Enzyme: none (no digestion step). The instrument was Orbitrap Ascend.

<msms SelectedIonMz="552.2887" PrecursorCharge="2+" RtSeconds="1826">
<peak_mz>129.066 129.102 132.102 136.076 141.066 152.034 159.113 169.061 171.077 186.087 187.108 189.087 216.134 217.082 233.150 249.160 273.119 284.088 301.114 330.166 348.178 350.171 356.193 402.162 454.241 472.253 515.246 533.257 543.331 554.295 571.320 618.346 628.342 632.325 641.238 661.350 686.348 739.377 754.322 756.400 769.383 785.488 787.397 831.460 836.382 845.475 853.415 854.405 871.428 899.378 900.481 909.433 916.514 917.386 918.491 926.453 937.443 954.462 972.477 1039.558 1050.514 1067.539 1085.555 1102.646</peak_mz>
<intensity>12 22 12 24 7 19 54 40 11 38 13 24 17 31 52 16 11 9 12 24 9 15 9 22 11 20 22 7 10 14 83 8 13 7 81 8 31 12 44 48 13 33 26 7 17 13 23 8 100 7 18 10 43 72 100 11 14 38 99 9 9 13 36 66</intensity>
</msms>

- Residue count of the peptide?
  The peptide is 11 residues long.

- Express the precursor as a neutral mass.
  First m/z − 1.00728, then × 2: 1102.563 Da.

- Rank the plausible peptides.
  GQSKAVGQDTL (confidence 99%)

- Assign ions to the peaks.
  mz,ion
132.102,y1+
233.150,y2+
348.178,y3+
533.257,y5+
632.325,y6+
831.460,y8+
918.491,y9+
186.087,b2+
273.119,b3+
472.253,b5+
571.320,b6+
628.342,b7+
756.400,b8+
871.428,b9+
972.477,b10+
330.166,y3-H2O+
515.246,y5-H2O+
900.481,y9-H2O+
169.061,b2-NH3+
454.241,b5-H2O+
554.295,b6-NH3+
739.377,b8-NH3+
853.415,b9-H2O+
854.405,b9-NH3+
954.462,b10-H2O+
189.087,internal DT-CO
216.134,internal SK
217.082,internal DT
301.114,internal GQD
356.193,internal AVGQ
402.162,internal GQDT

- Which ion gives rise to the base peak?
  m/z 918.491 is labelled y9+, which refers to the last 9 residues (SKAVGQDTL), charge 1+.